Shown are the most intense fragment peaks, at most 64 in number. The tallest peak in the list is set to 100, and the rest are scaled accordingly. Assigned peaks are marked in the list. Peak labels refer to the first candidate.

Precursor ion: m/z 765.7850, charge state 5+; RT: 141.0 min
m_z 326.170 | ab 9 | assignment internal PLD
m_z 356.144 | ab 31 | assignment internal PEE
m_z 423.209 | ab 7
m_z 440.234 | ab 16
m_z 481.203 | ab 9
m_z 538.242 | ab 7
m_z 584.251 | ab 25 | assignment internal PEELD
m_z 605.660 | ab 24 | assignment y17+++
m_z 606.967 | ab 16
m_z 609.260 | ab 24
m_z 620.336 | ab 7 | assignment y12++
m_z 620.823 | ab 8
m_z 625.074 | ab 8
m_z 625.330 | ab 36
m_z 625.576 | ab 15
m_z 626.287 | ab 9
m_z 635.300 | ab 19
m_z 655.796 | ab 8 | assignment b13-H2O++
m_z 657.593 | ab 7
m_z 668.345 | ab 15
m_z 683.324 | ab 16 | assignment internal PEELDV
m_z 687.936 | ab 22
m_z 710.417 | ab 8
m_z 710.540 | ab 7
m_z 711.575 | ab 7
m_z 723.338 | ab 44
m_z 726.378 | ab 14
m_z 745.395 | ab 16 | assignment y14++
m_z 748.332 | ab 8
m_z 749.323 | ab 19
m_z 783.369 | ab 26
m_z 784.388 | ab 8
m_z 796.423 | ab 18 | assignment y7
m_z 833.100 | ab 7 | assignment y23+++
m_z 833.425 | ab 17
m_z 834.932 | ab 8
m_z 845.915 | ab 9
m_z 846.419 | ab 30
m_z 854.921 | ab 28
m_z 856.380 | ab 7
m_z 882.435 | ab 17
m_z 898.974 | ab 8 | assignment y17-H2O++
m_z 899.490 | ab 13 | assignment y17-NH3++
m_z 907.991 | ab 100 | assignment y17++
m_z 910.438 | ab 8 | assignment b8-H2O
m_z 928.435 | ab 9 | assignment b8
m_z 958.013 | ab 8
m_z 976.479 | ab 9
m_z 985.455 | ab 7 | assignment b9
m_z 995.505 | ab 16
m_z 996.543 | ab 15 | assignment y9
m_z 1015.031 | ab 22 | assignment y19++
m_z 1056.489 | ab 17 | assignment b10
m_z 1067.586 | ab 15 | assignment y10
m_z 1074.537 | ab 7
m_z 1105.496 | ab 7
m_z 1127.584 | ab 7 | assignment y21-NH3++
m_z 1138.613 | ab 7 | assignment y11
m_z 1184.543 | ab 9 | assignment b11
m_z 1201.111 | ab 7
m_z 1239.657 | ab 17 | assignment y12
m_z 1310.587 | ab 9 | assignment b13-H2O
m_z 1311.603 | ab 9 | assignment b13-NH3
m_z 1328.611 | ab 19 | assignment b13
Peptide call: SLSM(ox)WHGLGAQGSPEELDVPLDLHTAASIGQHEVVK, probability 90%
Modified residues: oxidation on M4
Formula: C167H262N46O55S
Monoisotopic mass: 3823.8839 Da
Error: +1.2 ppm
Explained intensity: 46%
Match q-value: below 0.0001
Taxon: Mus musculus
Observed mass: 3823.889 Da

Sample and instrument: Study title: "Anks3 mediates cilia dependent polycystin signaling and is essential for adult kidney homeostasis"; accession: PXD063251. The sample under study is from Mus musculus. The sample: strain: Pkd1 flox/flox; Pax8rtTA; TetOCre; material: primary kidney cell culture; extract: anti-Anks3 immunoprecipitate, 75 kDa gel band. Protein digestion was performed with trypsin. Acquisition was done on Q Exactive Plus.